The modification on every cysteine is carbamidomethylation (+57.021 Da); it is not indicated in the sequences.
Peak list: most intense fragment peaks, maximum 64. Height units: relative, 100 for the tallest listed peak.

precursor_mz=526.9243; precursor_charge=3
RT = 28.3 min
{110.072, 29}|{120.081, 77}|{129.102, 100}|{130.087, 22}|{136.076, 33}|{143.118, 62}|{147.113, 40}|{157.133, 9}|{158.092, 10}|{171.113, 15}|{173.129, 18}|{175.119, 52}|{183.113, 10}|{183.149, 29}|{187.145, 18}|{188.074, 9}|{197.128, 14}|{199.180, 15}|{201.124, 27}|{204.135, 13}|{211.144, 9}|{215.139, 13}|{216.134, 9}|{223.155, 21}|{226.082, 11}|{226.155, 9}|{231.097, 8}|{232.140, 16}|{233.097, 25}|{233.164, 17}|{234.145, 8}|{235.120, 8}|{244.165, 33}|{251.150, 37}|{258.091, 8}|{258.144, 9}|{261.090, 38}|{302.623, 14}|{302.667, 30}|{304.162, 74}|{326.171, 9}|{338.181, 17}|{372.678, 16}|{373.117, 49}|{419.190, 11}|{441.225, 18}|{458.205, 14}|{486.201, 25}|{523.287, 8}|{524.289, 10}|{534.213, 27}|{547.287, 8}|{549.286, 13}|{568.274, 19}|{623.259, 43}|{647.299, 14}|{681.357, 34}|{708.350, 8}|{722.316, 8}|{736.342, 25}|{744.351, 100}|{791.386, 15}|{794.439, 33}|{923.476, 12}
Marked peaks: 744.351 = y6; 304.162 = y2; 175.119 = y1; 373.117 = internal PCD; 623.259 = b5; 251.150 = b2; 110.072 = H immonium; 534.213 = y4; 486.201 = internal IPCD; 736.342 = b6; 223.155 = a2; 372.678 = y6^2; 647.299 = y5; 419.190 = y3; 158.092 = y1-NH3; 326.171 = internal PID; 708.350 = a6
Candidates, best first: {"HIPCDIVPIDDER": 0.99}
Mods: only the fixed ones
Monoisotopic mass: 1577.7508 Da
Precursor mass error: +0.2 ppm
Explained intensity: 36%
Measured neutral mass: 1577.751 Da
Order not fixed by the main ion series: H1-I2, P3-D5

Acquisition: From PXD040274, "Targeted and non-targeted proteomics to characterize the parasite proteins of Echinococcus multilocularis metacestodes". Origin (species): Echinococcus multilocularis. Sample conditions: material: metacestode vesicle tissue; method: nanoLC C18, Q Exactive, data-dependent label-free. Enzyme: trypsin. How were the ions fragmented? By HCD.